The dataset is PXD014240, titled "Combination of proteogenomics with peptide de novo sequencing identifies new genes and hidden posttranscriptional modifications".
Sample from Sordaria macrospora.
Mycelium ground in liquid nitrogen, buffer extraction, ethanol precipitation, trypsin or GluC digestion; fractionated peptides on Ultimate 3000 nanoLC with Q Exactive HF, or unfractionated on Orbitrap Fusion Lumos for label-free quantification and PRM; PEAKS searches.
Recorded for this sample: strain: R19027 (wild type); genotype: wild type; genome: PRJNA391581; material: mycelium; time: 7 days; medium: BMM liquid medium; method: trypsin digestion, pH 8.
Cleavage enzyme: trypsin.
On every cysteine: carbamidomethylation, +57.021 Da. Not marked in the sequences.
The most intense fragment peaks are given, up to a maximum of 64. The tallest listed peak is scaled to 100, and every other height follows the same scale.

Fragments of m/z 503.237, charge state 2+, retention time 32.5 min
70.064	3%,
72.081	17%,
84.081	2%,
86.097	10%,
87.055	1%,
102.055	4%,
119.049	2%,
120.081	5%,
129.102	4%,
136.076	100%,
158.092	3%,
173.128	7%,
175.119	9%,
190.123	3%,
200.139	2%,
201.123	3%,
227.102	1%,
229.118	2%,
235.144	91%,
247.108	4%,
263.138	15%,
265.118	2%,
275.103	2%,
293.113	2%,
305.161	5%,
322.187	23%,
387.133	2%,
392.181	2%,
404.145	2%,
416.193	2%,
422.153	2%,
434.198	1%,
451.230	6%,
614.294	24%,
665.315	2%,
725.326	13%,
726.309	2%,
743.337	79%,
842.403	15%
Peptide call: YVEYEFR
Est. probability: 0.99
Not ruled out: none close
Modified residues: none; Chemical formula: C48H64N10O14; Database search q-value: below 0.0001
Assigned peaks: 175.119 -> y1, 322.187 -> y2, 451.230 -> y3, 614.294 -> y4, 743.337 -> y5, 842.403 -> y6, 263.138 -> b2, 392.181 -> b3, 158.092 -> y1-NH3, 305.161 -> y2-NH3, 434.198 -> y3-NH3, 725.326 -> y5-H2O, 726.309 -> y5-NH3, 235.144 -> a2, 201.123 -> int. VE-CO, 229.118 -> int. VE, 265.118 -> int. EY-CO, 275.103 -> int. EY-H2O, 293.113 -> int. EY, 404.145 -> int. EYE-H2O, 422.153 -> int. EYE, 72.081 -> imm. V, 102.055 -> imm. E, 120.081 -> imm. F, 136.076 -> imm. Y